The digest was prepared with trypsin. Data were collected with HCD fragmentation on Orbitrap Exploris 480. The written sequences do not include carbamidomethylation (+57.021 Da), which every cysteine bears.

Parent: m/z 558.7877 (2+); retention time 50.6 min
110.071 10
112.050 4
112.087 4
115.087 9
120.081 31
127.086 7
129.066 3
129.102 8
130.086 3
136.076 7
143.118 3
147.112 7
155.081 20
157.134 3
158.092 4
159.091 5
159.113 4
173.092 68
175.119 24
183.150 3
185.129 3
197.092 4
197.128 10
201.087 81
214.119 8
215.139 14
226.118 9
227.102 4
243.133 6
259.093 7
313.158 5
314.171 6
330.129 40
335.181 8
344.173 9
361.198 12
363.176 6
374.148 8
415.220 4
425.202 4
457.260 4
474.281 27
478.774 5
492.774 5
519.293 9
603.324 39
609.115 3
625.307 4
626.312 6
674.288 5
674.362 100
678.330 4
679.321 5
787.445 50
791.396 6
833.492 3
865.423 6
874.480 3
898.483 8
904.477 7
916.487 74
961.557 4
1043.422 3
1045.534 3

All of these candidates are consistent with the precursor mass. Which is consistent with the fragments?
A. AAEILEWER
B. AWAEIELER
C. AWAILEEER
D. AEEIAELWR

It is D, AEEIAELWR. Ion types: b and y; matched: 2 for A, 2 for B, 2 for C and 10 for D.

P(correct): 99%
Matched peaks: 175.119 y1+, 361.198 y2+, 474.281 y3+, 603.324 y4+, 674.362 y5+, 787.445 y6+, 916.487 y7+, 1045.534 y8+, 201.087 b2+, 330.129 b3+, 158.092 y1-NH3+, 344.173 y2-NH3+, 457.260 y3-NH3+, 898.483 y7-H2O+, 425.202 b4-H2O+, 173.092 a2+, 157.134 IA-CO internal, 185.129 IA internal, 215.139 EI-CO internal, 243.133 EI internal, 259.093 EE internal, 314.171 EIA internal, 112.087 imm(R-NH3), 159.091 imm(W)